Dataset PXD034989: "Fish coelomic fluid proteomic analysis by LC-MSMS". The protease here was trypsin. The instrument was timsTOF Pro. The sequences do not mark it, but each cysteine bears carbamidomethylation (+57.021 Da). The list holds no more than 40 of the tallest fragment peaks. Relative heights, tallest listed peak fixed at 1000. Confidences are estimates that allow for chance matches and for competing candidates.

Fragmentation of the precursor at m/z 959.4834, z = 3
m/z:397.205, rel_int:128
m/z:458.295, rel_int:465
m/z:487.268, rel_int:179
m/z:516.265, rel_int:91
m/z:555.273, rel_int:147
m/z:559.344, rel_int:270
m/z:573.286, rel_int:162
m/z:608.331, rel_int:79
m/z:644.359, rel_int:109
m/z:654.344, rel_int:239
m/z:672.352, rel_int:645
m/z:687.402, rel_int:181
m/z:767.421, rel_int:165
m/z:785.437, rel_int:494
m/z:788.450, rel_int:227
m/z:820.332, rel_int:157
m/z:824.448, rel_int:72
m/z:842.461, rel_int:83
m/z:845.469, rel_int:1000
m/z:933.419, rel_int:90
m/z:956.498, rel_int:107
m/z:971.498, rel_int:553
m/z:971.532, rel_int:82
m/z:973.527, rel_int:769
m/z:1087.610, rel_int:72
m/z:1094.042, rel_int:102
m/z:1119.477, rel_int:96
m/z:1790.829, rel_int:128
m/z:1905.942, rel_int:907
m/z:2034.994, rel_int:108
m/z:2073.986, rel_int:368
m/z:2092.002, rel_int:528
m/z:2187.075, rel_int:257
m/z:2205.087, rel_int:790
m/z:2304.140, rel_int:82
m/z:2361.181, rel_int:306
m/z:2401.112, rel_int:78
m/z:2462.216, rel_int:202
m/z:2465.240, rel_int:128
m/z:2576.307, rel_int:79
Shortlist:
  DVSLTGVLGEPDISYDEIQGTQTPTLK, probability 99%
Modified residues: none | Molecular formula: C125H202N30O47 | Bond coverage: 15 of 26 | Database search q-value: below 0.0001 | Protein: Inter-alpha-trypsin inhibitor heavy chain H3-like isoform X1 (LOC113110941, A0A6P6QC87) | Location: 845-871 | Neutral mass: 2875.428 Da
Peaks accounted for: 845.469: y8; 1905.942: y17; 2205.087: y20; 973.527: y9; 672.352: b7; 971.498: b10; 2092.002: y19; 785.437: b8; 458.295: y4; 2073.986: y19-H2O; 2361.181: y22; 559.344: y5; 2187.075: y20-H2O; 654.344: b7-H2O; 788.450: y7; 2462.216: y23; 687.402: y6; 487.268: y9++; 767.421: b8-H2O; 573.286: b6; 555.273: b6-H2O; 1790.829: b17; 397.205: b4-H2O; 644.359: a7; 2034.994: y18; 956.498: y9-NH3; 1094.042: y20-H2O++; 516.265: b5; 842.461: b9; 2304.140: y21; 608.331: y11++; 2401.112: b23-H2O; 824.448: b9-H2O